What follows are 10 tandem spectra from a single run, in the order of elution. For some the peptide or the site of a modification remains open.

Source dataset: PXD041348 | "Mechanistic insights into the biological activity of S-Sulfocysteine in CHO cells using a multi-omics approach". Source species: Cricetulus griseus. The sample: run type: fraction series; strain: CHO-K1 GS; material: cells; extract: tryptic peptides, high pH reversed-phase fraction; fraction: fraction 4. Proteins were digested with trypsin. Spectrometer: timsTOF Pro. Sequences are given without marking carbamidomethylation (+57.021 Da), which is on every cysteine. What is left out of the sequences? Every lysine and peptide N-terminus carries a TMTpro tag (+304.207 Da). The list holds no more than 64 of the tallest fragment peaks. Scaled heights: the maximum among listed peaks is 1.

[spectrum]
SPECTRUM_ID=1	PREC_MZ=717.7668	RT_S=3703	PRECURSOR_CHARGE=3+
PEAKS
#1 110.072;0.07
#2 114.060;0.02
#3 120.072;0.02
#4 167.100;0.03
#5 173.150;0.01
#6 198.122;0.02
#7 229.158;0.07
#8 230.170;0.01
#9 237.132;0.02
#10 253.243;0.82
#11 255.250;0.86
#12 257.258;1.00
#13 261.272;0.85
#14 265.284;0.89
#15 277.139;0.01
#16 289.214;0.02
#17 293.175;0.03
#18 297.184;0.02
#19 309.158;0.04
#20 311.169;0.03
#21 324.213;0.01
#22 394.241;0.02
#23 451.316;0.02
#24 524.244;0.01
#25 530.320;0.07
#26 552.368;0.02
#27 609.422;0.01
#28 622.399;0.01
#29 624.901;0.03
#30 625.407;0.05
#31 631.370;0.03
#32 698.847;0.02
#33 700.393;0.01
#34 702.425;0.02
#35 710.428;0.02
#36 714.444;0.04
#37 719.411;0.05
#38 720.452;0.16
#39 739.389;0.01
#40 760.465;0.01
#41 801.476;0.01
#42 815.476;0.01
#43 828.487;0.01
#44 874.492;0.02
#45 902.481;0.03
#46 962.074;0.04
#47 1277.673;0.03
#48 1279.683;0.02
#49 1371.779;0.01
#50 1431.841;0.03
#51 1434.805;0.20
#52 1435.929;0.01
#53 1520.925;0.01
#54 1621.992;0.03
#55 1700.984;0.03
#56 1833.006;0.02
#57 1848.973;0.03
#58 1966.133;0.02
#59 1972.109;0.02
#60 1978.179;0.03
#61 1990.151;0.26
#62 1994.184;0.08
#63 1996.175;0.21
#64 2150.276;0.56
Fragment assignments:
451.316: y1 +K
552.368: y2 +T
720.452: y4 +PA
625.407: y6²⁺ +PK
1520.925: y9 +SPS
1621.992: y10 +T
530.320: b2 +PQ
631.370: b3 +T
902.481: b6 +SPS
1431.841: b8 +PK
1700.984: b11 +PAT
700.393: b4-H2O
874.492: a6
Ranked matches:
1) PQTSPSPKPATK (75%)
2) something else (25%)

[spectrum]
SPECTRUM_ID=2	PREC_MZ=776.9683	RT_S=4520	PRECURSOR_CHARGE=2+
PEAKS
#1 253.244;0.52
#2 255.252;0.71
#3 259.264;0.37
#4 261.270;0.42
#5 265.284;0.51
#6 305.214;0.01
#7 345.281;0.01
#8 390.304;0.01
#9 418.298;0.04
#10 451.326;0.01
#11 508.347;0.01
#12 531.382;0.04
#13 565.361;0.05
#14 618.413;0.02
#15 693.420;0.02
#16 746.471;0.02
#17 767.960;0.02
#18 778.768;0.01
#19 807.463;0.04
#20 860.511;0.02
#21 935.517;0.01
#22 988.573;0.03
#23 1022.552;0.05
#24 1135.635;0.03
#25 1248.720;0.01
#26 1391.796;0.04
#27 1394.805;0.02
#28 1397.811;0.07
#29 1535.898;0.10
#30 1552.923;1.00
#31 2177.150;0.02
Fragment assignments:
565.361: y3 +GGK
693.420: y4 +Q
807.463: y5 +N
935.517: y6 +Q
1022.552: y7 +S
1135.635: y8 +L
418.298: b1 +L
531.382: b2 +L
618.413: b3 +S
746.471: b4 +Q
860.511: b5 +N
988.573: b6 +Q
390.304: a1
767.960: p-H2O²⁺
1552.923: p
305.214: cleaved tag
Ranked matches:
1) LLSQNQGGK (90%)
Intensity explained: 33%; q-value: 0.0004; Order not fixed by the main ion series: G7-K9

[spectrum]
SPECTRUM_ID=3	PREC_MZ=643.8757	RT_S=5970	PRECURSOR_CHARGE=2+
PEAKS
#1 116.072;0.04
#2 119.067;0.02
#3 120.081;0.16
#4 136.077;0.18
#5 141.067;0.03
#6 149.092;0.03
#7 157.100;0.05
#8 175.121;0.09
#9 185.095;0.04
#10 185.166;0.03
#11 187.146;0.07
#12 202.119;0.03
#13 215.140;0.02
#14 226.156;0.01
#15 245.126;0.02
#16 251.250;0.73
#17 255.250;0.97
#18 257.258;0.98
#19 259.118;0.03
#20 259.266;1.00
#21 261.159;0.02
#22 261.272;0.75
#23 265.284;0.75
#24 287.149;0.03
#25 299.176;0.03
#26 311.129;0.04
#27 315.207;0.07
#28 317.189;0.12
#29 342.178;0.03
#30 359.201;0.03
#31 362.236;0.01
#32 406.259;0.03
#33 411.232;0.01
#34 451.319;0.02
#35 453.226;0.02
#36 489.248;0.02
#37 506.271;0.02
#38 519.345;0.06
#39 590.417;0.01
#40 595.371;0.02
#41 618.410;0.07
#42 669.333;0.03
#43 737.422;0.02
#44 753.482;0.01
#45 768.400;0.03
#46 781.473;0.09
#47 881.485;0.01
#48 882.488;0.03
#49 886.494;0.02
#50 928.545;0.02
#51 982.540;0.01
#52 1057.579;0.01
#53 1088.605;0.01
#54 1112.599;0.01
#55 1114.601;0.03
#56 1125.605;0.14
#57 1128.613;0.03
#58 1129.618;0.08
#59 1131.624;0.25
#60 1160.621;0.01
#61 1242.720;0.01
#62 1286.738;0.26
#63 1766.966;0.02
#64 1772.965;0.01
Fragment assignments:
175.121: y1 +R
359.201: y3 +PS
506.271: y4 +F
669.333: y5 +Y
768.400: y6 +V
881.485: y7 +I
406.259: b1 +T
519.345: b2 +I
618.410: b3 +V
781.473: b4 +Y
928.545: b5 +F
245.126: y2-NH3
342.178: y3-NH3
489.248: y4-NH3
590.417: a3
753.482: a4
1286.738: p
120.081: imm F
136.077: imm Y
Ranked matches:
1) TIVYFPSR (90%)
Intensity explained: 15%; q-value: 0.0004; Order not fixed by the main ion series: P6-S7

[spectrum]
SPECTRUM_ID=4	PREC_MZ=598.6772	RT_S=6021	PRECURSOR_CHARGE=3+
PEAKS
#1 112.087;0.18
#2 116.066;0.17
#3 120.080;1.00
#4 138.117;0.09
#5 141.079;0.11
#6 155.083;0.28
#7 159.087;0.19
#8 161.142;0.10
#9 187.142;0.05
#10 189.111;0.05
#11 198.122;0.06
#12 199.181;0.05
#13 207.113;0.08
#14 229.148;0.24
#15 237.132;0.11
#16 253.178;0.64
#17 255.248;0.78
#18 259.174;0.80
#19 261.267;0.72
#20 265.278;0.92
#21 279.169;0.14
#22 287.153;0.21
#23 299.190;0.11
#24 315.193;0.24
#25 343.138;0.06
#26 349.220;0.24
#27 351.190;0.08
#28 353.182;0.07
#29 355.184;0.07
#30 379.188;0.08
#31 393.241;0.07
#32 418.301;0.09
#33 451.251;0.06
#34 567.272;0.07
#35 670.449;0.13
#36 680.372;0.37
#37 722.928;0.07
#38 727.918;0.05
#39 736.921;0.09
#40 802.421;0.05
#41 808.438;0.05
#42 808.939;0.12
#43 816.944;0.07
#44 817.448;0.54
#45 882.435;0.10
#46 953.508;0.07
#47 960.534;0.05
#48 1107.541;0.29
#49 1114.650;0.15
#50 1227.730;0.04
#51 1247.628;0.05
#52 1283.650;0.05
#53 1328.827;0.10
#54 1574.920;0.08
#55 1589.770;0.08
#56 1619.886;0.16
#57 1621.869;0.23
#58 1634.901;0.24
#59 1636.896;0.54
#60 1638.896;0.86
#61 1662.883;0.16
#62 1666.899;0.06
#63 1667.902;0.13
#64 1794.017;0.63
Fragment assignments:
680.372: y6
882.435: y8 +SD
1107.541: y11 +PGA
418.301: b1 +L
1114.650: b8
1227.730: b9 +L
736.921: b12²⁺ +TGS
1619.886: b13 +F
670.449: b3-NH3
727.918: b12-H2O²⁺
1794.017: p
112.087: imm R-NH3
120.080: imm F
Ranked matches:
1) LLRPGASDLTGSFR (70%)
2) something else (30%)

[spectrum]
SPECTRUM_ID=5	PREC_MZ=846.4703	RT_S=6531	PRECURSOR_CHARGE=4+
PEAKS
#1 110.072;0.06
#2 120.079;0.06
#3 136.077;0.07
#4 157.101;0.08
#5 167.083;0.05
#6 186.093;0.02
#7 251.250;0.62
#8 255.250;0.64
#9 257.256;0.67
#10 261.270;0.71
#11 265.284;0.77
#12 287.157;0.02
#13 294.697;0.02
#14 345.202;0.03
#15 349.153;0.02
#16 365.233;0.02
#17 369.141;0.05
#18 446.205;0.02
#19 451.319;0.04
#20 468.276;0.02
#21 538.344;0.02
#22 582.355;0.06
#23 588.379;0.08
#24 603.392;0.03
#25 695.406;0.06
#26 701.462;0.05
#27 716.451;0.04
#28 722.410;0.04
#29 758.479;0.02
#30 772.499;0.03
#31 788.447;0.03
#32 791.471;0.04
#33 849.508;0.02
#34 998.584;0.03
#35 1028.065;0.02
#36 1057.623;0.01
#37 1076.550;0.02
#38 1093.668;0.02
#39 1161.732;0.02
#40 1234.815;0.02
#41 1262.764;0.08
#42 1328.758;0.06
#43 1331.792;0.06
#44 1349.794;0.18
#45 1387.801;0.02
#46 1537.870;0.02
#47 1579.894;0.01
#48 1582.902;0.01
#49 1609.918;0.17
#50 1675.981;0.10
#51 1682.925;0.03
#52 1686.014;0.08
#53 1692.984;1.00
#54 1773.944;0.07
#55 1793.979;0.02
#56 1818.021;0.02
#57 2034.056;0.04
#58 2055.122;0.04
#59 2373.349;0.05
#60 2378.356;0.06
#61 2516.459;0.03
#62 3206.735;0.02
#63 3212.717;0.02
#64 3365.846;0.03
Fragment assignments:
451.319: y1 +K
588.379: y2 +H
294.697: y2²⁺
701.462: y3 +L
772.499: y4 +A
1057.623: y7 +DVA
1328.758: y10 +PSS
1773.944: y14
2034.056: y16 +PY
582.355: b7²⁺
1262.764: b8 +V
1349.794: b9 +S
1609.918: b11 +PY
1793.979: b13 +PS
2055.122: b15 +FN
1028.065: b15²⁺
1331.792: b9-H2O
110.072: imm H
120.079: imm F
136.077: imm Y
Ranked matches:
1) KGGPGSAVSPYPSFNPSSDVAALHK (90%)
Intensity explained: 18%; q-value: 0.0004; Order not fixed by the main ion series: K1-A7, P10-Y11, P12-S13, F14-N15, P16-S18, D19-A21

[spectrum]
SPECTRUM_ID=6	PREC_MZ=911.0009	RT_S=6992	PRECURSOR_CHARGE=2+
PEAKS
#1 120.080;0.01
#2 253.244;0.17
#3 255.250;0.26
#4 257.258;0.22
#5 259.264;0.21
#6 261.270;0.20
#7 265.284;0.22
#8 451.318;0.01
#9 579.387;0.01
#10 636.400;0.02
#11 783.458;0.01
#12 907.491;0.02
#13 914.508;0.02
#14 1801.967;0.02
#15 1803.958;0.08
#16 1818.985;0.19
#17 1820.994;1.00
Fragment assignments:
451.318: y1 +K
579.387: y2 +Q
636.400: y3 +G
783.458: y4 +F
914.508: y5 +M
907.491: b5
1820.994: p
120.080: imm F
Ranked matches:
1) LNNNFMFGQK (90%)
Intensity explained: 41%; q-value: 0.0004; Order not fixed by the main ion series: L1-F5

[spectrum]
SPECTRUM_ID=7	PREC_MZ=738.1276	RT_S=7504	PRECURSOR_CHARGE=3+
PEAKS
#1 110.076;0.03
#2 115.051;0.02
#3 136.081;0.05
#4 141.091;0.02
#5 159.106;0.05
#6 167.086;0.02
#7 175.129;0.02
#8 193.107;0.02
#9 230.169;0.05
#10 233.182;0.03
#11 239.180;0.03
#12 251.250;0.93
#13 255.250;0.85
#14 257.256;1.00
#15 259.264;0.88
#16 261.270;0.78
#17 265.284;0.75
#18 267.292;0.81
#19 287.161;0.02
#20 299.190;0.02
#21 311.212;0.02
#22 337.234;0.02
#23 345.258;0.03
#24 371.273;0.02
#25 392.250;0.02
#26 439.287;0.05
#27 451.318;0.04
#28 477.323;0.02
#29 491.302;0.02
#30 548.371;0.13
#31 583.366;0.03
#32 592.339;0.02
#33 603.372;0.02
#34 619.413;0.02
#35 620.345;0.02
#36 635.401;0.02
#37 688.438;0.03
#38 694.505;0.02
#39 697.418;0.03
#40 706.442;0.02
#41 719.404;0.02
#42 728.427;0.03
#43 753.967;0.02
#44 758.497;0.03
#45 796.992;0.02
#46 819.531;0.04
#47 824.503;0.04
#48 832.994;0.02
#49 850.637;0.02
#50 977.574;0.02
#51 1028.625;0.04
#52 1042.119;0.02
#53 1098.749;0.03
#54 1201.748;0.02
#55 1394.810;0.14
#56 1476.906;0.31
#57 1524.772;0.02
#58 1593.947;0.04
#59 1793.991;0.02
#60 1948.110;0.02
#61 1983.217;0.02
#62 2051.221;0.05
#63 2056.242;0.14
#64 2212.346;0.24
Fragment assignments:
451.318: y1 +K
548.371: y2 +P
619.413: y3 +A
706.442: y4 +S
819.531: y5 +I
583.366: b5²⁺
697.418: b7²⁺ +LD
753.967: b8²⁺ +I
1593.947: b9 +S
832.994: b10²⁺ +A
688.438: y4-H2O
2212.346: p
Ranked matches:
1) LKMPSLDISAPK (75%)
2) something else (25%)

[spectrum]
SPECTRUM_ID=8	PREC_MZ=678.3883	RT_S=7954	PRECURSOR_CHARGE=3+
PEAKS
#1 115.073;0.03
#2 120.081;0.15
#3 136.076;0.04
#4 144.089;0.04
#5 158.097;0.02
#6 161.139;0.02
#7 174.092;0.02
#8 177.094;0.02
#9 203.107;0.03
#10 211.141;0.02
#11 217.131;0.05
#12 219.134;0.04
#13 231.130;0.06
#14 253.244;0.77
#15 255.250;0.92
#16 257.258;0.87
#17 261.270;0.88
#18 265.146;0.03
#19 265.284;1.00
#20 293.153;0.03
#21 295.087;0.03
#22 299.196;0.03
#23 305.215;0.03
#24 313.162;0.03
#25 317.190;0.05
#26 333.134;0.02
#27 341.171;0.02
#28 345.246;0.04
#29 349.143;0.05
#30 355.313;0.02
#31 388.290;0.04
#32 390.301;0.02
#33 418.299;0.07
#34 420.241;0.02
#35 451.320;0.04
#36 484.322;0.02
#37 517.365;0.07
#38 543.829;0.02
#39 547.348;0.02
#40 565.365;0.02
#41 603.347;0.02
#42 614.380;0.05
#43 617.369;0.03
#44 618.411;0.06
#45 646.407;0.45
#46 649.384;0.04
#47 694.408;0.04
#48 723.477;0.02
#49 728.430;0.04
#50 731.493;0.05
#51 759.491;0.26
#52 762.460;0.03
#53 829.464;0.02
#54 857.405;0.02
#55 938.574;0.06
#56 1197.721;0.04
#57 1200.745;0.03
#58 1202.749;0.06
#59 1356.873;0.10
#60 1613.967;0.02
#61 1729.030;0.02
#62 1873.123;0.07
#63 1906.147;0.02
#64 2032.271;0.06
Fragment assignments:
614.380: y2 +KY
728.430: y3 +N
829.464: y4 +T
418.299: b1 +I
517.365: b2 +V
646.407: b3 +E
759.491: b4 +I
390.301: a1
618.411: a3
731.493: a4
120.081: imm F
136.076: imm Y
305.215: cleaved tag
Ranked matches:
1) IVEIPFNSTNKY (99%)
Intensity explained: 18%; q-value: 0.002; Order not fixed by the main ion series: P5-S8, K11-Y12

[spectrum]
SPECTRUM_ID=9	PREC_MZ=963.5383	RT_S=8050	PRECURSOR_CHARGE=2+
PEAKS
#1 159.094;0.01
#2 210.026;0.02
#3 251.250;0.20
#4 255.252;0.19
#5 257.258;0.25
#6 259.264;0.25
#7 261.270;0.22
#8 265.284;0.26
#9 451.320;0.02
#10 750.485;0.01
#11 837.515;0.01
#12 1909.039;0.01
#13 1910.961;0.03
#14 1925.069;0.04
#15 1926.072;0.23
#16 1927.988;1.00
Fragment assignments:
451.320: y1 +K
1926.072: p
159.094: imm W
Ranked matches:
1) CDALNAWQLVK (60%)
2) something else (40%)

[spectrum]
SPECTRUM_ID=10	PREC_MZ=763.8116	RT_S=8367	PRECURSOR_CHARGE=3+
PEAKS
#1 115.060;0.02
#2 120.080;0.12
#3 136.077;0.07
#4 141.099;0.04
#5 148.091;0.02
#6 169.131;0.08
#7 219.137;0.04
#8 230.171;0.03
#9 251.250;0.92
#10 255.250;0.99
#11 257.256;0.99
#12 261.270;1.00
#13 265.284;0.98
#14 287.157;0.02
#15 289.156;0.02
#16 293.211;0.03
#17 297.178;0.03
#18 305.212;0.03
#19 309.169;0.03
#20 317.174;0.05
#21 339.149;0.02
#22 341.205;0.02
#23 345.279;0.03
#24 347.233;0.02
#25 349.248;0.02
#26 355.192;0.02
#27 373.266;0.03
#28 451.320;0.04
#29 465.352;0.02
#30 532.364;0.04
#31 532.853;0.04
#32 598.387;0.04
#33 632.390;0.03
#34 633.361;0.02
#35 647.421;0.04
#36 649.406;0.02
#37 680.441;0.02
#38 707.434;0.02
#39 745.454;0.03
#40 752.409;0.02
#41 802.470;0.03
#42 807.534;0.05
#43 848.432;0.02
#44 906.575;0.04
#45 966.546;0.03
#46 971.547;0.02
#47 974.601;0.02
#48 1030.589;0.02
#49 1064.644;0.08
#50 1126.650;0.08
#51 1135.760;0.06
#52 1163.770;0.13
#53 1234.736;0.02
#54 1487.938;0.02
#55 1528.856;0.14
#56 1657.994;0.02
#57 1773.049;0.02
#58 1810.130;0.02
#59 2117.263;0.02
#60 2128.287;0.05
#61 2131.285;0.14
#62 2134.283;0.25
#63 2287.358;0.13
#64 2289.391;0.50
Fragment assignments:
451.320: y1 +K
598.387: y2 +F
745.454: y3 +F
802.470: y4 +G
1126.650: y7 +PVQ
1773.049: y10 +DKV
632.390: b3 +VLD
532.853: b4²⁺ +K
1163.770: b5 +V
680.441: b7²⁺ +PV
1487.938: b8 +Q
1135.760: a5
120.080: imm F
305.212: cleaved tag
Ranked matches:
1) VLDKVPVQGFFK (90%)
Intensity explained: 9%; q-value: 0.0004; Order not fixed by the main ion series: V1-L2, P6-V7